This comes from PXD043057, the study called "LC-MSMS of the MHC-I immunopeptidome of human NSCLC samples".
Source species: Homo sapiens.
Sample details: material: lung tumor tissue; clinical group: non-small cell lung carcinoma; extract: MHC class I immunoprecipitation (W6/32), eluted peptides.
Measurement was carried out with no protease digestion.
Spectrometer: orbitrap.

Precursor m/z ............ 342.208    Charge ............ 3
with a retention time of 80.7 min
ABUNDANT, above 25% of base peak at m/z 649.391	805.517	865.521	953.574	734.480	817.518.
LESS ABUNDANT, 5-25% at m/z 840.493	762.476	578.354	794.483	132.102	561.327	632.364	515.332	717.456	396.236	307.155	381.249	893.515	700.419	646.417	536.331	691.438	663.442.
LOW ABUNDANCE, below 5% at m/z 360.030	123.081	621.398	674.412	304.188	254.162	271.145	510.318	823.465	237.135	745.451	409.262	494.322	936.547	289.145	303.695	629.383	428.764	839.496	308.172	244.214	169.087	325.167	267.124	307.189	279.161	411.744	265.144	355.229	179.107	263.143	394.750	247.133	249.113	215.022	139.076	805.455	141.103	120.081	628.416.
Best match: APRAPRLML, firm
Calculated mass: 1023.6012 Da; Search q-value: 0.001; Protein: Integrin alpha-3 (ITGA3, P26006); Species: Homo sapiens; Stretches of unproven order: P5-R6
Explained peaks: 132.10 = y(1), 141.10 = a(2), 263.14 = y(2), 307.19 = b(3)-H2O, 308.17 = b(3)-NH3, 396.24 = b(4), 428.76 = y(7)^2, 578.35 = internal PRAPR, 621.40 = a(6), 629.38 = y(5), 632.36 = b(6)-NH3, 649.39 = b(6), 691.44 = internal PRAPRL, 700.42 = y(6), 734.48 = a(7), 745.45 = b(7)-NH3, 762.48 = b(7), 839.50 = y(7)-NH3, 865.52 = a(8), 893.52 = b(8), 936.55 = y(8)-NH3, 953.57 = y(8)